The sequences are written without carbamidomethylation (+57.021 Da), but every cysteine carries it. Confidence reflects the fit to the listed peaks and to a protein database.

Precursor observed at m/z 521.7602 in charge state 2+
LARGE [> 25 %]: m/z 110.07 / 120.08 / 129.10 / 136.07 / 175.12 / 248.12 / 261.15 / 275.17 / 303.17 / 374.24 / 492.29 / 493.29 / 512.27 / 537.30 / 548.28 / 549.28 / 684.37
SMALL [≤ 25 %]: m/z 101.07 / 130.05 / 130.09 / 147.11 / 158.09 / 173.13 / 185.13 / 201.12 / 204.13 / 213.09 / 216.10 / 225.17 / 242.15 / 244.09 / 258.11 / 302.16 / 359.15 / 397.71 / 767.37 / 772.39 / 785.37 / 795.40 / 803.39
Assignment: TEQFYLGGK
Chance of being right: 99%
Modified residues: none
Formula: C48H71N11O15
Monoisotopic mass: 1041.5131 Da
Precursor mass error: -7.0 ppm
Share of listed intensity explained: 43%
Backbone bonds with an ion: 6 of 8
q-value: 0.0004
Protein match: Porin (Fjoh_1779, A5FJ03)
Taxon: Flavobacterium johnsoniae
Fragment annotation: [(101.07, "immonium Q"), (120.08, "immonium F"), (129.10, "y1-H2O"), (130.09, "y1-NH3"), (136.07, "immonium Y"), (147.11, "y1"), (204.13, "y2"), (213.09, "b2-H2O"), (261.15, "y3"), (359.15, "b3"), (374.24, "y4"), (537.30, "y5"), (684.37, "y6"), (795.40, "y7-NH3")]

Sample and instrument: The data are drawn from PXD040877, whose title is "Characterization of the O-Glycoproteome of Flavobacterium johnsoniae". Sample species: Flavobacterium johnsoniae UW101. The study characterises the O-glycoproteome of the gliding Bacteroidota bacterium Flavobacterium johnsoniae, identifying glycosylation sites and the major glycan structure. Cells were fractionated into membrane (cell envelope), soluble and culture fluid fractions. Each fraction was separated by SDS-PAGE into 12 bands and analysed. Sample details: strain: UW101; material: soluble fraction; extract: SDS-PAGE gel bands, trypsin digest. The sample was digested using trypsin. Tandem mass spectra were obtained on Orbitrap Fusion Lumos.